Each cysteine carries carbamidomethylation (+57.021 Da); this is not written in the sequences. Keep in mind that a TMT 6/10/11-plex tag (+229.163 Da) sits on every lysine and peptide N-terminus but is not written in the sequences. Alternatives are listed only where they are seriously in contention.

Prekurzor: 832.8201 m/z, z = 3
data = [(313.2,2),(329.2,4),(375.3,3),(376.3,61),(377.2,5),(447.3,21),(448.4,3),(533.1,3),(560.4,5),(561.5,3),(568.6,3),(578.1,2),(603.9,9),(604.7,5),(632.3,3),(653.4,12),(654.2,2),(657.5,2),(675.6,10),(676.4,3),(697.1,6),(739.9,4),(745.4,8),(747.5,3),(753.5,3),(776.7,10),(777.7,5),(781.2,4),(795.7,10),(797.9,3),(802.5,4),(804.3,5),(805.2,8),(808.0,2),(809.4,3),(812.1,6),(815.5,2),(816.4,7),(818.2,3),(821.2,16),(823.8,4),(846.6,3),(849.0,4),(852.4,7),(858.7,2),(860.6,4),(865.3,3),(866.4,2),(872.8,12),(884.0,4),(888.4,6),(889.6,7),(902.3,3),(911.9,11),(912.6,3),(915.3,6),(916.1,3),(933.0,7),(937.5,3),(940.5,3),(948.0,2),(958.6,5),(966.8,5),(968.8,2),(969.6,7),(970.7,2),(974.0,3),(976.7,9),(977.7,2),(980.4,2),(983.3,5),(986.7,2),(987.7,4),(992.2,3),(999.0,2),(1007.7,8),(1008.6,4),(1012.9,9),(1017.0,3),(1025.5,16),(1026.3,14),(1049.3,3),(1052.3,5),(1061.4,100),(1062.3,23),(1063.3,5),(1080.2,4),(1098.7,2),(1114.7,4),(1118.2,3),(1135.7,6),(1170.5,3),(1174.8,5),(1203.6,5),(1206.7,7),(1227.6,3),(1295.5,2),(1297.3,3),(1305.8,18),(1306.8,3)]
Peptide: VLGTFLFGAAVSQSLTDLAK
Estimated probability: 0.99
Competing matches: -
Formula: C110[13C]8H192N24[15N]2O32
Calculated monoisotopic mass: 2495.4405 Da
Backbone bonds with an ion: 14 of 19
Source protein: Phospholipid phosphatase 2 (PLPP2, O43688)
Residues: 98-117
Organism: Homo sapiens
Precursor neutral mass: 2495.438 Da
Fragment assignments:
y_1: 376.3
y_2: 447.3
y_3: 560.4
y_4: 675.6
y_5: 776.7
y_6: 889.6
y_7: 976.7
b_1: 329.2
b_5: 747.5
b_6: 860.6
b_7: 1007.7
b_9: 1135.7
b_10: 1206.7
b_10++: 603.9
b_11: 1305.8
b_11++: 653.4
b_16++: 911.9
b_18++: 1025.5
b_19++: 1061.4
y_4-H2O: 657.5
b_14-H2O++: 795.7
y_1 M+1: 377.2
y_2 M+1: 448.4
y_4 M+1: 676.4
y_5 M+1: 777.7
y_7 M+1: 977.7
b_7 M+1: 1008.6
b_11 M+1: 1306.8

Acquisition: The sample is from Homo sapiens. The study used BioID2 proximity labeling in intact cells to find proteins that selectively interact with the GTP-bound (active) form of Gαi1. Biotinylated proteins from cells expressing BioID2-tagged Gαi1 constructs, including a constitutively active mutant, were compared by TMT 10-plex quantitative proteomics. All conditions are multiplexed in one pooled, fractionated sample. Cleaved with trypsin. Instrument and fragmentation method: Orbitrap Fusion, CID. Fragment tolerance: 0.5 m/z.